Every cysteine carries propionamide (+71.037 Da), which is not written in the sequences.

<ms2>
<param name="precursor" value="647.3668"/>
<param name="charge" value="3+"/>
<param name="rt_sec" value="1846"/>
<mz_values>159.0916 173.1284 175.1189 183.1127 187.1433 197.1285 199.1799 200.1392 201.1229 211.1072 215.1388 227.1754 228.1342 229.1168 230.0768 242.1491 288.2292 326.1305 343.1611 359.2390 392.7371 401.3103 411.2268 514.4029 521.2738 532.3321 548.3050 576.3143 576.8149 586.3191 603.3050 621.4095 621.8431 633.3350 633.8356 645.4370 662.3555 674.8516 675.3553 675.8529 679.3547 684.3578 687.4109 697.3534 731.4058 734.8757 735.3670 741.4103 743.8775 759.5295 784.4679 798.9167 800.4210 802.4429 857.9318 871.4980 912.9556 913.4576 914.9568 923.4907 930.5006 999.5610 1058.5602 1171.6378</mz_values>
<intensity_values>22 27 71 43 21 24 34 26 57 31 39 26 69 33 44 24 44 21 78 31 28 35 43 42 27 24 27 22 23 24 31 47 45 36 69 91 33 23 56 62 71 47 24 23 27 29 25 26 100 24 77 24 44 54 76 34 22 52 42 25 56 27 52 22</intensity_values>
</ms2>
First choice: ELTGSNLLLQSPGVLTAAR (confidence 0.90)
Chemical formula: C84H146N24O28
Calculated monoisotopic mass: 1939.0738 Da
Explained intensity: 13%
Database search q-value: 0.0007
Residues the ladder does not order: E1-L9, G13-A18
Fragment ions: 175.12 y1, 687.41 y7, 784.47 y8, 392.74 y8²⁺, 871.50 y9, 999.56 y10, 697.35 b7-H2O, 215.14 a2
Further peaks fit a co-eluting peptide: LNDLEDALQQAKEDLAR (3+, m/z 648.00): 228.13 b2, 343.16 b3, 359.24 y3, 603.31 y5, 731.41 y6, 802.44 y7, 930.50 y8, 1058.56 y9, 1171.64 y10

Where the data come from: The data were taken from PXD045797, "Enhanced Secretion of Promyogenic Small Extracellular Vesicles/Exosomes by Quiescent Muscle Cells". Species of origin: Mus musculus. Sample details: strain: C2C12A2 myoblast subclone; material: small extracellular vesicles (exosomes) from culture supernatant; extract: ultracentrifugation exosome pellet, SDS-PAGE in-gel trypsin digest. enzyme=trypsin. Mass spectrometer Orbitrap Exploris 240, fragmentation HCD.